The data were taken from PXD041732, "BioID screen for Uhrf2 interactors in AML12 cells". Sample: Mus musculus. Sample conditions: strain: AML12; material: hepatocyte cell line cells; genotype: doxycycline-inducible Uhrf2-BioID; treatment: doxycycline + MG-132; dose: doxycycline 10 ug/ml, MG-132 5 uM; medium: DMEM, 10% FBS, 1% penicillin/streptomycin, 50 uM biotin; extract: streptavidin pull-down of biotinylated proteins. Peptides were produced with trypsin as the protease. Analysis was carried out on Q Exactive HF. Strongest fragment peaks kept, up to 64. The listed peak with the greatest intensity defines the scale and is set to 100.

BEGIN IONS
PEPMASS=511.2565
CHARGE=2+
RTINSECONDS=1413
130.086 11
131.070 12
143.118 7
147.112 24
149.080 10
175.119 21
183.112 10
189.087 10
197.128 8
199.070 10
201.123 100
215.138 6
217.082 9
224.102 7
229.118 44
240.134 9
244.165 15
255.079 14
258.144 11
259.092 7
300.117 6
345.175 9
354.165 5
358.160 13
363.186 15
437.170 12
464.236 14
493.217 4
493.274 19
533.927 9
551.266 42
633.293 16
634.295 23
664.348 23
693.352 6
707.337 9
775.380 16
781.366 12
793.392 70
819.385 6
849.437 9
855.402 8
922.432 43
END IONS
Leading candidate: VEELSTSEK
Assignment confidence: 99%
Alternatives: none close
Chemical formula: C42H72N10O19
Calculated monoisotopic mass: 1020.4975 Da
Matched intensity: 64%
Cleavages seen: 7 of 8
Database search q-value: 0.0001
Stretches of unproven order: S7-E8
Interpreted peaks:
| m/z | ion |
|---|---|
| 147.112 | y_1+ |
| 363.186 | y_3+ |
| 464.236 | y_4+ |
| 551.266 | y_5+ |
| 664.348 | y_6+ |
| 793.392 | y_7+ |
| 922.432 | y_8+ |
| 229.118 | b_2+ |
| 358.160 | b_3+ |
| 130.086 | y_1-NH3+ |
| 258.144 | y_2-H2O+ |
| 345.175 | y_3-H2O+ |
| 775.380 | y_7-H2O+ |
| 201.123 | a_2+ |
| 189.087 | internal-ST |
| 199.070 | internal-SE-H2O |
| 217.082 | internal-SE |
| 259.092 | internal-EE |